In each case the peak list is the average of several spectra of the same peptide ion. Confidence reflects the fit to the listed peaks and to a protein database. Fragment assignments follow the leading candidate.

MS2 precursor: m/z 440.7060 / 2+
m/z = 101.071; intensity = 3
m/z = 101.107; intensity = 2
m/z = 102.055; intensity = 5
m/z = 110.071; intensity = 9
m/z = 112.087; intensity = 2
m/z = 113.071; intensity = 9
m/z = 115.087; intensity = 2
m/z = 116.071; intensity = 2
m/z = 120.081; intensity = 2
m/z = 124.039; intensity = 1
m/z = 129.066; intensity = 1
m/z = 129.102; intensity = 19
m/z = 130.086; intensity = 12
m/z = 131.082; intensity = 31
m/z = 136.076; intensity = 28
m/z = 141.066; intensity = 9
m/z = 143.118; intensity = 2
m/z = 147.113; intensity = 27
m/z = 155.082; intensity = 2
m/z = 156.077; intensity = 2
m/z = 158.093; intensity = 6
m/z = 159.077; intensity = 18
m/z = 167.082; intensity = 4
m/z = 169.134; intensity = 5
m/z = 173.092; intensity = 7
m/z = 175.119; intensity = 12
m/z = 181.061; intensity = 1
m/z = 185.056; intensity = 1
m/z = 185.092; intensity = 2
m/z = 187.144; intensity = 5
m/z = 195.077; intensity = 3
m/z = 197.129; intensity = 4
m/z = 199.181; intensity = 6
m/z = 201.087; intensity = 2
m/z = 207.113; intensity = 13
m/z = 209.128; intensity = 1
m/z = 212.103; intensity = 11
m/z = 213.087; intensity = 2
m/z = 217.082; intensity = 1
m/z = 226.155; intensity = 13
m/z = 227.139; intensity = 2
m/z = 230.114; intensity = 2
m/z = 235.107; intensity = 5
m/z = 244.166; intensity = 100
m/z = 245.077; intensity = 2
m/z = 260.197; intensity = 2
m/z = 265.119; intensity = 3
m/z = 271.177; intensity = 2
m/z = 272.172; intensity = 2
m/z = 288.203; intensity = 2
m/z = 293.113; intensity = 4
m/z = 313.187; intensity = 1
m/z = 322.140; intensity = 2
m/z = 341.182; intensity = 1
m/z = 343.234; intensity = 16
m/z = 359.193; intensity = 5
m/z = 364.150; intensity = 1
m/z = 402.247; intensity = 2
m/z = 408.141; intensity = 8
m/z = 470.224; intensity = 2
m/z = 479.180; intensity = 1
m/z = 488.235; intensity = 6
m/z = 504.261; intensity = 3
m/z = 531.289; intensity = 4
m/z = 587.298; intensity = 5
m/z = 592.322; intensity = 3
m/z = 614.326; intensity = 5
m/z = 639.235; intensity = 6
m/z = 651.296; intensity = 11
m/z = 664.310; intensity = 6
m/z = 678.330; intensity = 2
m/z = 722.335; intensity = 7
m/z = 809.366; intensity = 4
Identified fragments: y1 +K 147.113, y2 +P 244.166, y3 +D 359.193, y4 +E 488.235, y5 +Y 651.296, y6 +A 722.335, y7 +S 809.366, b2 +AS 159.077, b3 +A 230.114, y1-H2O 129.102, y1-NH3 130.086, y2-H2O 226.155, y2-NH3 227.139, y3-H2O 341.182, y4-H2O 470.224, b2-H2O 141.066, b3-H2O 212.103, a2 131.082, int. DP-CO 185.092, int. AY-CO 207.113, int. DP 213.087, int. ED-CO 217.082, int. AY 235.107, int. ED 245.077, int. YE-CO 265.119, int. YE 293.113, int. SAY 322.140, int. AYE 364.150, int. YED 408.141, int. AYED 479.180, imm(K) 101.107, imm(E) 102.055, imm(Y) 136.076
Best hit: ASAYEDPK (confidence 0.99)
PTMs: none | Calculated mass: 879.3974 Da | Matched intensity: 70% | Bonds covered: 7 of 7 | From protein: Trigger factor (tig, P0A850) | Residues: 375-382 | Stretches of unproven order: none

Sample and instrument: Biological source: Escherichia coli. Fragmentation type: HCD.